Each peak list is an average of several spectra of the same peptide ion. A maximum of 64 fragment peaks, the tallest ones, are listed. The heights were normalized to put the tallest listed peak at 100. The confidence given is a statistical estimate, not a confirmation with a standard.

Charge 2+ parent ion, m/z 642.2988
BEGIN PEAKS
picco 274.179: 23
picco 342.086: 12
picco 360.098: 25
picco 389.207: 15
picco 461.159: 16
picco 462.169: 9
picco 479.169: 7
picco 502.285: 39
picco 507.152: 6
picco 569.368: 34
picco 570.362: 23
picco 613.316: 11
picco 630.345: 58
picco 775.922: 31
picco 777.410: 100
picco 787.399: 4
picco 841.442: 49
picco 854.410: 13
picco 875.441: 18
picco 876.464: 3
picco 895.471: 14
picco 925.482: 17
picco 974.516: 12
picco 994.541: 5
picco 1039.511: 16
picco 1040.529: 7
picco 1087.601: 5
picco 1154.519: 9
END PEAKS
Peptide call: EDDFFQIDVR
How sure: 0.99
Chemical formula: C57H82N14O20 | Matched intensity: 56% | Residues whose order the peaks leave open: V9-R10
Peak labels:
| m/z | ion |
|---|---|
| 274.179 | y2 |
| 342.086 | b3-H2O |
| 360.098 | b3 |
| 389.207 | y3 |
| 479.169 | a4 |
| 502.285 | y4 |
| 507.152 | b4 |
| 613.316 | y5-NH3 |
| 630.345 | y5 |
| 777.410 | y6 |
| 1039.511 | y8 |
| 1040.529 | y8 isotope |
| 1154.519 | y9 |

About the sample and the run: The sample was obtained from Zea mays. Method used for fragmentation: CID.